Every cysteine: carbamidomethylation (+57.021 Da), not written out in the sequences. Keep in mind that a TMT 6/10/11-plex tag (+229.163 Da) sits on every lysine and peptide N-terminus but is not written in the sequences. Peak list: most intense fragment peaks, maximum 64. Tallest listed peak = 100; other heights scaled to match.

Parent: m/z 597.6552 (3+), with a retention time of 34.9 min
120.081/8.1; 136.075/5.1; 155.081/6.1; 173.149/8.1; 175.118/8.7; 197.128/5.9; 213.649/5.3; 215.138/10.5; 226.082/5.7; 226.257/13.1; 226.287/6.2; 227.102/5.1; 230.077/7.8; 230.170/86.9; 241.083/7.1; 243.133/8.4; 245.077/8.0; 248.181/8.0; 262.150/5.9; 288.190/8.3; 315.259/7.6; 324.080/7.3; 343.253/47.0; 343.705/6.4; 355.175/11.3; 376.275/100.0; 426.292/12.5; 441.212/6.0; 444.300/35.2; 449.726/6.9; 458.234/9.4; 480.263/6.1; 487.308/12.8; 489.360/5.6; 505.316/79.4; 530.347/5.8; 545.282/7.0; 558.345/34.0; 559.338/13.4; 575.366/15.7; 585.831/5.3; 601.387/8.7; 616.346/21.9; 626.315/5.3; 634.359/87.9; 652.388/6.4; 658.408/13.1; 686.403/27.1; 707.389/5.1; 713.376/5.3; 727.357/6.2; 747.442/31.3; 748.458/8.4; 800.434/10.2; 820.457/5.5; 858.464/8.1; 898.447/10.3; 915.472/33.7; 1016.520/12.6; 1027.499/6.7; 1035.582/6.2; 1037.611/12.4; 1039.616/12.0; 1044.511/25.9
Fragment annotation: 376.275 is y1, 505.316 is y2, 634.359 is y3, 747.442 is y4, 343.253 is b1, 444.300 is b2, 558.345 is b3, 686.403 is b4, 915.472 is b6, 1044.511 is b7, 487.308 is y2-H2O, 616.346 is y3-H2O, 426.292 is b2-H2O, 898.447 is b6-NH3, 315.259 is a1, 530.347 is a3, 658.408 is a4, 1016.520 is a7, 215.138 is int(EL-CO), 230.077 is int(ND), 243.133 is int(EL), 245.077 is int(DE), 230.170 is cleaved tag
Possible peptides:
- LTNQNDELEEK, 0.99
PTMs: only the fixed ones | Elemental formula: C70[13C]8H129N17[15N]2O28 | Theoretical neutral mass: 1789.9464 Da | Explained intensity: 70% | Bond coverage: 9 of 10 | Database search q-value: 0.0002 | Observed mass: 1789.944 Da | Residues the ladder does not order: N5-D6

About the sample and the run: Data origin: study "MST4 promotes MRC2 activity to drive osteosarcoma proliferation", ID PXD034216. The sample is from Homo sapiens. Sample details: strain: SaOS-2; material: osteosarcoma cells; tmt mix: MST4 overexpression and empty vector control, three replicates each. The digestion used trypsin. The instrument was Orbitrap Fusion, and the fragmentation method was HCD.